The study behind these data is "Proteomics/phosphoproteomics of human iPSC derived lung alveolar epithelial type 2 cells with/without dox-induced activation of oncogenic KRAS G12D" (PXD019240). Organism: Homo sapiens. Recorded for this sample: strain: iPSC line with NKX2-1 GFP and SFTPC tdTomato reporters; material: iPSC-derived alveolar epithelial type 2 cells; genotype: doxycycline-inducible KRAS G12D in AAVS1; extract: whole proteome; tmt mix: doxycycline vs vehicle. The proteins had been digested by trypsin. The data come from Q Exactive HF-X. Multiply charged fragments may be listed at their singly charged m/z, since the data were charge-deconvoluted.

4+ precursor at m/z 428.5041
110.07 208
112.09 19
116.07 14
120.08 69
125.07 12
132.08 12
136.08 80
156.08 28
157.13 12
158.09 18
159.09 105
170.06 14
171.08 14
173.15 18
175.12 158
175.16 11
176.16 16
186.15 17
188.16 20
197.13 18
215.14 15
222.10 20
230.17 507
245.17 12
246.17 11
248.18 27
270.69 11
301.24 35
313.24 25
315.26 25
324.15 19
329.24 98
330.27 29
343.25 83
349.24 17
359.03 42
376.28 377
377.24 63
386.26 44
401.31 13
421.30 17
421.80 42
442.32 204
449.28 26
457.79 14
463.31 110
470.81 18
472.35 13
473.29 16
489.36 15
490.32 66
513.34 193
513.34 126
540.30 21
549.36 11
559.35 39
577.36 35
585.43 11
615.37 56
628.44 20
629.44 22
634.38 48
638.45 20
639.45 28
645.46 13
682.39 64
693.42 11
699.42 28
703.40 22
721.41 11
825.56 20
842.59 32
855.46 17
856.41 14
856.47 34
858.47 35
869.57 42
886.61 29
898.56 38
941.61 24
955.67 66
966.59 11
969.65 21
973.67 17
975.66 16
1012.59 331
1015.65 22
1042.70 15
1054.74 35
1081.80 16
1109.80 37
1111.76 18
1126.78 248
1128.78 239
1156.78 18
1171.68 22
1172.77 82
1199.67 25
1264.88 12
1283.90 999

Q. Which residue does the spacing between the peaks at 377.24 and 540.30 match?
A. A residue mass of 163.06, that of tyrosine (Y), matches the observed gap of 163.06.

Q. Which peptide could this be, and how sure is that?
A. (tmt)-FYK(tmt)DWHK(tmt), probability 99%

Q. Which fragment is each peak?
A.
376.28  y1
513.34  y2
699.42  y3
377.24  b1
540.30  b2
449.28  b3 2+
1012.59  b4
682.39  y3-NH3
349.24  a1
869.57  a3
110.07  Imm-H
120.08  Imm-F
136.08  Imm-Y
159.09  Imm-W
230.17  intact tag

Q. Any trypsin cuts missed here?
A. The missed-cleavage count is 1, with no cut after K3.

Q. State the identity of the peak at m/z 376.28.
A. Assignment for m/z 376.28: y1, i.e. the last residue (K), charge 1+.